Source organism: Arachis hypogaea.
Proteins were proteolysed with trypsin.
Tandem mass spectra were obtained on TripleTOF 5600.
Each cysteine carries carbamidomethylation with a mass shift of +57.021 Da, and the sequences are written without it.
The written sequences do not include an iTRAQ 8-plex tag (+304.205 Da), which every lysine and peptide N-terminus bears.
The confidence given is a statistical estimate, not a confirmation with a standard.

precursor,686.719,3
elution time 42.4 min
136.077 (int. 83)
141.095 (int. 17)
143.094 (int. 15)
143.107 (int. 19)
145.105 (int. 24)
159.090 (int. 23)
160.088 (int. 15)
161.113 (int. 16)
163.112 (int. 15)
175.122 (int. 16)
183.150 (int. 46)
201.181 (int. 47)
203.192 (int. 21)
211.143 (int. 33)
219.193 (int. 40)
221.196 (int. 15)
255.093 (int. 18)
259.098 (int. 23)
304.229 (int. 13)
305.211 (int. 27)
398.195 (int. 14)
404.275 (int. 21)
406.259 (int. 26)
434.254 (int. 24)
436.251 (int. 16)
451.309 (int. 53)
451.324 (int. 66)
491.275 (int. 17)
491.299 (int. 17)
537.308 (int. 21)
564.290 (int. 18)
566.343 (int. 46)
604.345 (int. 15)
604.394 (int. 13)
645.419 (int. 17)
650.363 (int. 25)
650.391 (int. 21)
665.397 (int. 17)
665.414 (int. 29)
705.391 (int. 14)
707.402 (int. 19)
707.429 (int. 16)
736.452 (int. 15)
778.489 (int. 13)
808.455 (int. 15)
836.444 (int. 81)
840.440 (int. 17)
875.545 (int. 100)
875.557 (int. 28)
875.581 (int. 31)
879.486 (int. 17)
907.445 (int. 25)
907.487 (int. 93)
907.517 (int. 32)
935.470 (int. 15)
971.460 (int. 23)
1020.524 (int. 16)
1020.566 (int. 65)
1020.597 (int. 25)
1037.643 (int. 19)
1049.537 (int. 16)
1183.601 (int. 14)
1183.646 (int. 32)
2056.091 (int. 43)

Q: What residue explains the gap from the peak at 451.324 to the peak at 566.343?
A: Spacing 115.019 -> aspartate (D), residue mass 115.027.

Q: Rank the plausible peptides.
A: TMLGEALYPLVDK, probability 0.99

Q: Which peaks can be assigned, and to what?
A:
mz,ion
136.077,immonium Y
183.150,int. PL-CO
211.143,int. PL
305.211,whole tag
406.259,b1
451.324,y1
537.308,b2
566.343,y2
650.391,b3
665.414,y3
707.402,b4
778.489,y4
808.455,a5
836.444,b5
875.545,y5
879.486,a6
907.487,b6
1020.566,b7
1020.597,y6-H2O
1183.646,b8

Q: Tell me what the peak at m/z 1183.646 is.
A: The peak at m/z 1183.646 is b8: the first 8 residues (TMLGEALY), charge 1+.

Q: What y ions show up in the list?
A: y1, y2, y3, y4 and y5.